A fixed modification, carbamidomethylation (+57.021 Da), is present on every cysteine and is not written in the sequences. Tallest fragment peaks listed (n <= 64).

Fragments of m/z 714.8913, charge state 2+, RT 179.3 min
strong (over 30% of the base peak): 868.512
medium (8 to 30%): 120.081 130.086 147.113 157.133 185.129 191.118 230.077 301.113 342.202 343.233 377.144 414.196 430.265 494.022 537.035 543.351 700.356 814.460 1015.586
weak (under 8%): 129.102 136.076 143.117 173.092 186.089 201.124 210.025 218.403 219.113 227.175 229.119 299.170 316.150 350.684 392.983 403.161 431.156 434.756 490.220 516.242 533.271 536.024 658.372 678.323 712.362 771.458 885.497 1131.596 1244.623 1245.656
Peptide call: LANDFPLDLSPVK, firm
Modifications: none; Elemental formula: C66H105N15O20; Calculated monoisotopic mass: 1427.7660 Da; Mass error: +1.4 ppm; Share of listed intensity explained: 69%; Cleavages seen: 10 of 12; Protein: Zinc finger protein 462 (ZNF462, Q96JM2); Protein's organism: Homo sapiens; Measured neutral mass: 1427.768 Da; Residues whose order the peaks leave open: L1-A2, P11-V12
Fragment matches: [(868.512, "y_8"), (185.129, "b_2"), (120.081, "imm(F)"), (1015.586, "y_9"), (157.133, "a_2"), (414.196, "b_4"), (342.202, "internal-LDL"), (343.233, "y_3"), (230.077, "internal-ND"), (147.113, "y_1"), (377.144, "internal-NDF"), (430.265, "y_4"), (543.351, "y_5"), (301.113, "internal-AND"), (130.086, "y_1-NH3"), (299.170, "b_3"), (658.372, "y_6"), (129.102, "y_1-H2O"), (316.150, "internal-DLS"), (201.124, "internal-LS"), (434.756, "y_8++"), (771.458, "y_7"), (229.119, "internal-LD"), (186.089, "internal-AN")]

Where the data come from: organism=Homo sapiens. The sample: material: colorectal tissue, microdissected cells (FFPE); clinical group: adenoma. Peptides were generated by digestion with trypsin. The peptide ions were fragmented by HCD.